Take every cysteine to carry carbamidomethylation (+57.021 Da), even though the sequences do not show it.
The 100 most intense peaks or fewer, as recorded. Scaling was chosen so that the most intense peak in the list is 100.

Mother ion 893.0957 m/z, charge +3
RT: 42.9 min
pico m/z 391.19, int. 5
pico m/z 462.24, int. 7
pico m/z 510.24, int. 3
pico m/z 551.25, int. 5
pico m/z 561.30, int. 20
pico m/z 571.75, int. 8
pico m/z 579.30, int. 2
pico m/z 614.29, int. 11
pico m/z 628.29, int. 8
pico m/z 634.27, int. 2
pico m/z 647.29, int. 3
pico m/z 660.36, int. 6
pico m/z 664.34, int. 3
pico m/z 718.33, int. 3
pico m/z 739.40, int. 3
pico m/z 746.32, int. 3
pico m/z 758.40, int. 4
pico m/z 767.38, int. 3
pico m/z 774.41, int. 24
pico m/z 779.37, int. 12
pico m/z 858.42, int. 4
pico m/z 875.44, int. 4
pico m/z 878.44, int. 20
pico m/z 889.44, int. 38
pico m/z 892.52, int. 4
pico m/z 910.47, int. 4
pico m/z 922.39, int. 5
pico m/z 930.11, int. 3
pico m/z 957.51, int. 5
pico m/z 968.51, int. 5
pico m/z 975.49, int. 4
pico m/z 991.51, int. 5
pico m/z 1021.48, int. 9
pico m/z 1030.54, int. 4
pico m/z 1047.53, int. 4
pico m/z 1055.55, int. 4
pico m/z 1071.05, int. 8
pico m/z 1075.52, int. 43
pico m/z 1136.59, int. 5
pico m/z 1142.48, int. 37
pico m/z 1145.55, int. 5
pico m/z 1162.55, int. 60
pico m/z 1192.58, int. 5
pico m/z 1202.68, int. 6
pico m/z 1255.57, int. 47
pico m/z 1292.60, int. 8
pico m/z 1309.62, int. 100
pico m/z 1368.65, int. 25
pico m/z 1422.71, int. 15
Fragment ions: y3 (391.19); y4 (462.24); b4 (510.24); y5 (561.30); b10²⁺ (571.75); b11²⁺ (628.29); y6 (660.36); y7 (774.41); y15²⁺ (878.44); y8 (889.44); b8 (922.39); y9 (1075.52); b10 (1142.48); y10 (1162.55); b11 (1255.57); y11-NH3 (1292.60); y11 (1309.62); b12 (1368.65); y12 (1422.71)
Suggested sequence: YAM[+15.9949]KPDEAYGLIFSWDNVVADTR
Posterior probability: 99%
Formula: C121H177N29O38S | Theoretical neutral mass: 2676.2530 Da | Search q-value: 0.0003 | Observed mass: 2676.265 Da | Residues the ladder does not order: Y1-K4, P5-A8, Y9-G10, D21-R23

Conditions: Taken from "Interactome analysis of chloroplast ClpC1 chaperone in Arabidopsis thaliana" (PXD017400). The sample material stems from Arabidopsis thaliana. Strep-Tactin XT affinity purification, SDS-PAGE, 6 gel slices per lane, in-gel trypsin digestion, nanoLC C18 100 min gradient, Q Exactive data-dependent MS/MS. Recorded for this sample: material: rosette leaf, StrepTactin affinity eluate. The proteins were cleaved with trypsin. Instrument used: Q Exactive.